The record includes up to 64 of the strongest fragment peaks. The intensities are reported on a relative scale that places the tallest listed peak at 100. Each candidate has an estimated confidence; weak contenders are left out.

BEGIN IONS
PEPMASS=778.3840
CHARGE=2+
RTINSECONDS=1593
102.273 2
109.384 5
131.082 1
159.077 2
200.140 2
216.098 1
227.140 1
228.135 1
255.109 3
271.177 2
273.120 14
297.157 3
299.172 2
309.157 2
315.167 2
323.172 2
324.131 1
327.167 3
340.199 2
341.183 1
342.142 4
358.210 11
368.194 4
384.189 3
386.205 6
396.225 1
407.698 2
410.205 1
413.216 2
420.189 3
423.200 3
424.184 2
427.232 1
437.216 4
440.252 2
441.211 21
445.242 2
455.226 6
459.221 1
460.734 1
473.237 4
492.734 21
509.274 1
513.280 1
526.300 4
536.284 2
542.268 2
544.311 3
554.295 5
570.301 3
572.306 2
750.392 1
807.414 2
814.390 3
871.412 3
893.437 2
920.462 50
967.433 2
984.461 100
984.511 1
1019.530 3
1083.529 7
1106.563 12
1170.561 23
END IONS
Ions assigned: 131.08 a2; 159.08 b2; 216.10 b3; 228.14 internal GGI; 255.11 b4-H2O; 273.12 b4; 299.17 internal AGGI; 315.17 internal GGIS; 358.21 a5; 368.19 b5-H2O; 386.21 b5; 407.70 y8²⁺; 445.24 a6; 455.23 b6-H2O; 460.73 y10-CH4SO²⁺; 473.24 b6; 492.73 y10²⁺; 513.28 y5; 542.27 y11²⁺; 544.31 a7; 554.30 b7-H2O; 570.30 y6; 572.31 b7; 750.39 y8-CH4SO; 807.41 y9-CH4SO; 814.39 y8; 871.41 y9; 920.46 y10-CH4SO; 967.43 y10-NH3; 984.46 y10; 1019.53 y11-CH4SO; 1083.53 y11; 1106.56 y12-CH4SO; 1170.56 y12
Candidate: SAGGISVP[Oxidation]GPM[Oxidation]GPSGPR (prob. 75%); else SAGGISVP[Oxidation]GP[Oxidation]MGPSGPR (prob. 15%)
Measured neutral mass: 1554.753 Da

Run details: Sample details: organism: Panthera leo; material: bone; setting: modern museum specimen; extract: ammonium bicarbonate extraction, trypsin digestion. Digestion enzyme: trypsin. MS2 spectra: HCD, acquired on Orbitrap Exploris 480.